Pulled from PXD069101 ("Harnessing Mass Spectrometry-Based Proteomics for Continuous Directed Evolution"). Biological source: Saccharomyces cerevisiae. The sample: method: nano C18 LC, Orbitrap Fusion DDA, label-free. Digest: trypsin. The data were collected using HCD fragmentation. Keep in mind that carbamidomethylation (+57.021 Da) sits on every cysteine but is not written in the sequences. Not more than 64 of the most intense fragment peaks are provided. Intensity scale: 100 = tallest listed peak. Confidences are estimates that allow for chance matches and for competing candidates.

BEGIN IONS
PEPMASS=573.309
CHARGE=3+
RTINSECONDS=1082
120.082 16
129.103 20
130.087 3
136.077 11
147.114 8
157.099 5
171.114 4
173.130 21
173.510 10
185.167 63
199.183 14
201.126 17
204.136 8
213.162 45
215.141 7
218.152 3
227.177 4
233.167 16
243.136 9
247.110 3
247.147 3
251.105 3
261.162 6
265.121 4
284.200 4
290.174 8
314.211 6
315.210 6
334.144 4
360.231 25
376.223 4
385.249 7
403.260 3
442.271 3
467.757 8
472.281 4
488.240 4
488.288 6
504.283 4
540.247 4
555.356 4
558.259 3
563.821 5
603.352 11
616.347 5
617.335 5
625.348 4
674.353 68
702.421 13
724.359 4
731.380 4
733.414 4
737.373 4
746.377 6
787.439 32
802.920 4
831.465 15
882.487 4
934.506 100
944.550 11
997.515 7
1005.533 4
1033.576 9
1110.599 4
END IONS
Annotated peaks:
y1 +K 147.114
y2 +A 218.152
y6 724.359
y8^2 +PL 467.757
y9 +A 1005.533
y13^2 746.377
y14^2 +L 802.920
b2 +LL 227.177
y1-18 129.103
y1-17 130.087
y2-17 201.126
y3-17 314.211
y13-18^2 737.373
a2 199.183
immonium Y 136.077
Top candidate: LLENDKAPLDYDLAK, 99%
Chemical formula: C77H124N18O26; Intensity explained: 16%; Species: Saccharomyces cerevisiae; Residues whose order the peaks leave open: E3-K6, P8-L9, D10-L13
Probable second peptide in the scan: IVFLGEQGVGK/2 at m/z 573.84, with y2 204.136, b2 213.162, b3 360.231, y5 488.288, y6 617.335, y7 674.353, b7 787.439, y9 934.506, y10 1033.576